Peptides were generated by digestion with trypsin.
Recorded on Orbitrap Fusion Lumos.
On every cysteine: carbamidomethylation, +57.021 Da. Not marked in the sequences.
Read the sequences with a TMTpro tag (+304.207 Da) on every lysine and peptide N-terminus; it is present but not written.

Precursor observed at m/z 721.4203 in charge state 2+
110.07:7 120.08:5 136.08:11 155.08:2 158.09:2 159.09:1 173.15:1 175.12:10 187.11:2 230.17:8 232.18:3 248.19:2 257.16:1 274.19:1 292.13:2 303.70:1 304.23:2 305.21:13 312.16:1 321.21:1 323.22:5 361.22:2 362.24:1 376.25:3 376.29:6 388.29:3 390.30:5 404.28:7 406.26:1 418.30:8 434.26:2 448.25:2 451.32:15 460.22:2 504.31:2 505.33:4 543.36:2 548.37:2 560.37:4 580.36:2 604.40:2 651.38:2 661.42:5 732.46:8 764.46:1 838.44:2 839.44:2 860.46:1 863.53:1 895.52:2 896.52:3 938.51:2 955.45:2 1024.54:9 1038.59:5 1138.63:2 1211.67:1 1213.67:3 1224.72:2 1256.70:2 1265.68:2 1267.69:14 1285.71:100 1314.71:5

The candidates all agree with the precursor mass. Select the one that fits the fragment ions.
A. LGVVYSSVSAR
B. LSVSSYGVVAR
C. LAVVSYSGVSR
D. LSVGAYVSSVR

The answer is D, LSVGAYVSSVR. Matched b and y ions stand at 3 for A, 6 for B, 4 for C and 12 for D.

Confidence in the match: very strong
Ions assigned:
- 136.08: imm Y
- 158.09: y1-NH3+
- 175.12: y1+
- 257.16: y2-NH3+
- 274.19: y2+
- 292.13: internal-GAY
- 305.21: cleaved tag
- 361.22: y3+
- 390.30: a1+
- 418.30: b1+
- 448.25: y4+
- 505.33: b2+
- 604.40: b3+
- 661.42: b4+
- 732.46: b5+
- 838.44: y8+
- 895.52: b6+
- 1024.54: y10+